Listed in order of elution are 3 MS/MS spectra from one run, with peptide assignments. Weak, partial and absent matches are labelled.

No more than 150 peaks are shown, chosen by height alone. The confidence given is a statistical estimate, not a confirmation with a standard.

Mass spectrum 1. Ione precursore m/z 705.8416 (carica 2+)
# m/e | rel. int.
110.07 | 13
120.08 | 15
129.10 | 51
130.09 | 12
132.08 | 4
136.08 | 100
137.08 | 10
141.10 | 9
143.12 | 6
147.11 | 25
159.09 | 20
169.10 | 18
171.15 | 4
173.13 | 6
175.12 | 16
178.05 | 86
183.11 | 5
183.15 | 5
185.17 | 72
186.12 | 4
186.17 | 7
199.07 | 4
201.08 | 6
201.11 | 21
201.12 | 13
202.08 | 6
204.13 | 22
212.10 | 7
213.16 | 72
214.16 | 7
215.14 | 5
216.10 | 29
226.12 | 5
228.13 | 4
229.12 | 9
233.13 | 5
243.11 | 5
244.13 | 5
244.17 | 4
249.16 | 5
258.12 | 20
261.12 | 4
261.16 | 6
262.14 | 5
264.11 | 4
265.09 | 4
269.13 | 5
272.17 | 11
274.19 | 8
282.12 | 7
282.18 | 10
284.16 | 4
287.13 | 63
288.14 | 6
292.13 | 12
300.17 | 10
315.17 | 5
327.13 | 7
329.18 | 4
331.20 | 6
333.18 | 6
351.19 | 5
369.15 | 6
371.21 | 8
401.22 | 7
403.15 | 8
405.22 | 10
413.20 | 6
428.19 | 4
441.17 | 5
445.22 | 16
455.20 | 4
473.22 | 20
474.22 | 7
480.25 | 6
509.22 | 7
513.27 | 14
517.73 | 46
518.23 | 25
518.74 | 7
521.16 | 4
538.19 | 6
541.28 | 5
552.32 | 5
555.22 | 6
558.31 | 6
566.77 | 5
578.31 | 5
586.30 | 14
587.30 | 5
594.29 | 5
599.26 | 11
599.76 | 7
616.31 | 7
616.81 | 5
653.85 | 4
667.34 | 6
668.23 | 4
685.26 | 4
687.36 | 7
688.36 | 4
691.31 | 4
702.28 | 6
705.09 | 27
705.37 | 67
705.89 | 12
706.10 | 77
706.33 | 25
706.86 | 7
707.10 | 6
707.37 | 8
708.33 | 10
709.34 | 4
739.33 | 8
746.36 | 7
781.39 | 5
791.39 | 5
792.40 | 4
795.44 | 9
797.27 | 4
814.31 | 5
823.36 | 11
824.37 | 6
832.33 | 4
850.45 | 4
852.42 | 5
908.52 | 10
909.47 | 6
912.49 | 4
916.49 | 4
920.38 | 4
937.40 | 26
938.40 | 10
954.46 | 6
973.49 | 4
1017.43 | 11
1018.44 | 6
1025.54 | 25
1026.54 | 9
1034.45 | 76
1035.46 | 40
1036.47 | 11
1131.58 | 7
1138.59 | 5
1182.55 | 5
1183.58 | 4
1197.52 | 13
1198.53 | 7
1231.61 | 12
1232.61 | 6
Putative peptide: VLYPNDNNFEGK picked at isotope +1
Chance of being right: 99%
Peak annotations: 136.08 [imm Y]; 1034.45 [y9]; 185.17 [a2]; 213.16 [b2]; 129.10 [y1-H2O]; 517.73 [y9^2+]; 1035.46 [y9 isotope]; 937.40 [y8]; 518.23 [y9^2+ isotope]; 147.11 [y1]; 204.13 [y2]; 120.08 [imm F]; 1197.52 [y10]; 130.09 [y1-NH3]; 1036.47 [y9 2nd isotope]; 599.26 [y10^2+]; 823.36 [y7]; 1017.43 [y9-NH3]; 938.40 [y8 isotope]; 137.08 [imm Y isotope]; 708.33 [y6]; 327.13 [internal PND]; 518.74 [y9^2+ 2nd isotope]; 186.17 [a2 isotope]; 214.16 [b2 isotope]; 599.76 [y10^2+ isotope]; 509.22 [y9-NH3^2+]; 1198.53 [y10 isotope]; 1018.44 [y9-NH3 isotope]; 555.22 [internal PNDNN]; 824.37 [y7 isotope]; 333.18 [y3]; 702.28 [internal PNDNNF]; 480.25 [y4]; 594.29 [y5]; 315.17 [y3-H2O]; 441.17 [internal PNDN]; 186.12 [y2-H2O]; 709.34 [y6 isotope]; 920.38 [y8-NH3]; 691.31 [y6-NH3]

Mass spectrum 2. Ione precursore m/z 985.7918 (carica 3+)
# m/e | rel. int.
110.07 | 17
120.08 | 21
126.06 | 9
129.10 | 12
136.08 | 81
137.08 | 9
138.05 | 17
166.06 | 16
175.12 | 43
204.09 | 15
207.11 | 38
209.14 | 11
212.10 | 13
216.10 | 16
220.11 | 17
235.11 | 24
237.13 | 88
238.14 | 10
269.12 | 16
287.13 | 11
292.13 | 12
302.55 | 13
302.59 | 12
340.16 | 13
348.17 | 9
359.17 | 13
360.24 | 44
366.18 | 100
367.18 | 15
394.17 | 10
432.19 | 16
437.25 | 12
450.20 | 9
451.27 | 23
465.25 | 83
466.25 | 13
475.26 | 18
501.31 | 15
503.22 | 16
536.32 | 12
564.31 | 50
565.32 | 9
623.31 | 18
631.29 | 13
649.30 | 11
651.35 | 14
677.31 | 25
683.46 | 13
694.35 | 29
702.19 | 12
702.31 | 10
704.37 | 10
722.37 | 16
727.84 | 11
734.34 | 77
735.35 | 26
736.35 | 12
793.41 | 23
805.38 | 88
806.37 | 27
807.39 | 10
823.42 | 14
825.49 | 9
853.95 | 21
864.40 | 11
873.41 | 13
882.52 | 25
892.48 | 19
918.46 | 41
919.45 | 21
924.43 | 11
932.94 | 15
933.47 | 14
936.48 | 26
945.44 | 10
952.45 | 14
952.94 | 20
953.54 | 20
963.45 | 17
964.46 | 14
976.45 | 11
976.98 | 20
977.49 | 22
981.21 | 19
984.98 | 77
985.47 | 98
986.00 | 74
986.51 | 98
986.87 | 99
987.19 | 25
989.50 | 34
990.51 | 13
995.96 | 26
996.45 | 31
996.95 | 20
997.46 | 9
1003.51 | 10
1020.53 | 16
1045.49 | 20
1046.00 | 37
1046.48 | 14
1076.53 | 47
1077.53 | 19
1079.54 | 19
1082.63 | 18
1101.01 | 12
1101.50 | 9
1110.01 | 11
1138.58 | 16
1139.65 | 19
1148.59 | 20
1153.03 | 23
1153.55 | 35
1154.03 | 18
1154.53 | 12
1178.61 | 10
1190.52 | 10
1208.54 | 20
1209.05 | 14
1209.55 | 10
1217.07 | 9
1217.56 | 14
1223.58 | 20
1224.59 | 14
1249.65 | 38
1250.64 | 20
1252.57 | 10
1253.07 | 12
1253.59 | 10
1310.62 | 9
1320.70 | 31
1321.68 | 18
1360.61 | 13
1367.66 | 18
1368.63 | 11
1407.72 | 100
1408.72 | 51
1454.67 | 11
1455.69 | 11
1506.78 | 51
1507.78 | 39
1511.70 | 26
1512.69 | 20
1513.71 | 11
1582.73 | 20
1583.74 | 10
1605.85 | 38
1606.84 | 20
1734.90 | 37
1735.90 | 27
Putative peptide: YAGGTAQSQVSGTYAGSGSFSALAGSDDGKR picked at isotope +2
Chance of being right: 99%
Peak annotations: 805.38 [y8]; 136.08 [imm Y]; 734.34 [y7]; 1076.53 [y11]; 360.24 [y3]; 175.12 [y1]; 918.46 [y9]; 207.11 [a2]; 1046.00 [y22^2+ isotope]; 989.50 [y10]; 735.35 [y7 isotope]; 1511.70 [y16]; 995.96 [y21^2+]; 677.31 [y6]; 235.11 [b2]; 1153.03 [y24^2+]; 120.08 [imm F]; 1045.49 [y22^2+]; 1582.73 [y17]; 1223.58 [y12]; 1208.54 [b13]; 1512.69 [y16 isotope]; 1077.53 [y11 isotope]; 1367.66 [y14]; 475.26 [y4]; 963.45 [b10]; 432.19 [b5-H2O]; 503.22 [b6-H2O]; 216.10 [internal GGT]; 1224.59 [y12 isotope]; 952.45 [y20^2+]; 1217.56 [y25^2+ isotope]; 964.46 [b10 isotope]; 990.51 [y10 isotope]; 873.41 [y18^2+]; 631.29 [b7-H2O]; 1253.07 [y26^2+ isotope]; 736.35 [y7 2nd isotope]; 1101.01 [y23-NH3^2+]; 292.13 [b3]; 727.84 [y15^2+]; 649.30 [b7]; 287.13 [y5-NH3^2+]; 1454.67 [y15]; 864.40 [b9]; 1252.57 [y26^2+]; 945.44 [b10-H2O]; 1190.52 [b13-H2O]; 1583.74 [y17 isotope]; 450.20 [b5]; 137.08 [imm Y isotope]; 1217.07 [y25^2+]; 1310.62 [y13]

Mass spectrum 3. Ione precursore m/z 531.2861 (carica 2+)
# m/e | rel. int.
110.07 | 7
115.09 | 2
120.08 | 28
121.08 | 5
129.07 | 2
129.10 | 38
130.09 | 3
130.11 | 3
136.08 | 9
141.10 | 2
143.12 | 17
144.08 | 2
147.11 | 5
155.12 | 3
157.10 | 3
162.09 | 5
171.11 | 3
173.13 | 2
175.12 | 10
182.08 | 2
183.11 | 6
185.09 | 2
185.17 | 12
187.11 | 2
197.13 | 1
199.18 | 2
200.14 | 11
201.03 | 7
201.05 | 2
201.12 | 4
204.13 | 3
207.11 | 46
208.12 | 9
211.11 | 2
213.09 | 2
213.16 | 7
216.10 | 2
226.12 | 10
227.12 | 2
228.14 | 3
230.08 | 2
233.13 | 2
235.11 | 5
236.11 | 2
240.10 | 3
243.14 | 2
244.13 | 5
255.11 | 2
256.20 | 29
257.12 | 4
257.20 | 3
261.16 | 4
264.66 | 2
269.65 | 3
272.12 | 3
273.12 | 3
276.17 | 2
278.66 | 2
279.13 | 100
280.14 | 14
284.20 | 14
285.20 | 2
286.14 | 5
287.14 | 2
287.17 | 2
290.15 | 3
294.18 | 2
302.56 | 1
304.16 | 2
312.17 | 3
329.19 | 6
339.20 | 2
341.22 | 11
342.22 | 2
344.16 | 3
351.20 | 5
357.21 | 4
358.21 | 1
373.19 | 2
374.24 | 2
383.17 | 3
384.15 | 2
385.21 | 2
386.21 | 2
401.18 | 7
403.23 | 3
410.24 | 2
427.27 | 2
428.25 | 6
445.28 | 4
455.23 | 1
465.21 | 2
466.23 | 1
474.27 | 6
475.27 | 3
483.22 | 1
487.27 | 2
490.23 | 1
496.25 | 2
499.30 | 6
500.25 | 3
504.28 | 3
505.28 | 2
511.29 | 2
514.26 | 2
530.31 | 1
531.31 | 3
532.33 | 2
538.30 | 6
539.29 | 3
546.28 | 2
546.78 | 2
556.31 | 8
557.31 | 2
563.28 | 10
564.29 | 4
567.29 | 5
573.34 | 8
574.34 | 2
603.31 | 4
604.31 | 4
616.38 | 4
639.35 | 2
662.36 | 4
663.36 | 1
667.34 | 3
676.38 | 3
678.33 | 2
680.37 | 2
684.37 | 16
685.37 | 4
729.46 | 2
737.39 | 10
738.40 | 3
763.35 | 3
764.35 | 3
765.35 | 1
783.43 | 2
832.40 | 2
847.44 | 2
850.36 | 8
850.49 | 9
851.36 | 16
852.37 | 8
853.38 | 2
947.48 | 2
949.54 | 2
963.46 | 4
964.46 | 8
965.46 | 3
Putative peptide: LKDTEAVER picked at isotope +1
Chance of being right: 60%
Peak annotations: 175.12 [y1]; 474.27 [y4]; 357.21 [b3]; 604.31 [y5 isotope]; 603.31 [y5]; 475.27 [y4 isotope]; 403.23 [y3]; 947.48 [y8]; 304.16 [y2]; 339.20 [b3-H2O]; 287.14 [y2-NH3]; 358.21 [b3 isotope]

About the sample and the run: The sample was sourced from Tenebrio molitor. The study profiles the proteomes of adult yellow mealworm gonads to follow reproductive ageing. Ovaries and testes were taken from one eclosion cohort at 1, 20 and 50 days after eclosion: newly emerged adults, peak oviposition and post-peak. Sample details: material: ovary; time: 1 days post-eclosion. Proteins were subjected to digestion with trypsin. Fragmentation was carried out by HCD, with Q Exactive HF as the instrument.